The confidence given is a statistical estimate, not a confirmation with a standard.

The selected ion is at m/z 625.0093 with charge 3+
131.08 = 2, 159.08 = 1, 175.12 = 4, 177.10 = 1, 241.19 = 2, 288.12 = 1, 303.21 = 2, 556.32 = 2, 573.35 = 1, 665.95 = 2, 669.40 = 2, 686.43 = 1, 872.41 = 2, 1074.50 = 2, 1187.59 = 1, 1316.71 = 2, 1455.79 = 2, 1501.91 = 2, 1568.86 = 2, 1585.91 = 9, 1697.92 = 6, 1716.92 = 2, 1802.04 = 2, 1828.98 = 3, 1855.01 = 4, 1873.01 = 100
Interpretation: SAEIRDAETTLLELRR (firm, 99%)
Modifications: none | Molecular formula: C78H137N25O28 | Calculated mass: 1872.0065 Da | Matched intensity: 87% | Bond coverage: 8 of 15 | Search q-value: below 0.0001 | From protein: Keratin, type I cytoskeletal 18 (Krt18, Q5BJY9) | Residues: 279-294 | Residues the ladder does not order: S1-A2, I4-R5, D6-E8, E13-R15
What each peak is:
131.08 a2
159.08 b2
175.12 y1
288.12 b3
556.32 y4-NH3
573.35 y4
669.40 y5-NH3
686.43 y5
872.41 b8
1074.50 b10
1187.59 b11
1316.71 y11
1455.79 y12-NH3
1568.86 y13-NH3
1585.91 y13
1697.92 y14-NH3
1873.01 p

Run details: Material from Rattus norvegicus was analysed. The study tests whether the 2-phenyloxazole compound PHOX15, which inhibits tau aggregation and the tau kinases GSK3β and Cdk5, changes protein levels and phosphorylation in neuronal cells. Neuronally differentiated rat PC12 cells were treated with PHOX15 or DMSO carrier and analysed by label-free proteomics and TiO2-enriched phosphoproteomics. The enzyme used for digestion was trypsin. Data acquired on Q Exactive.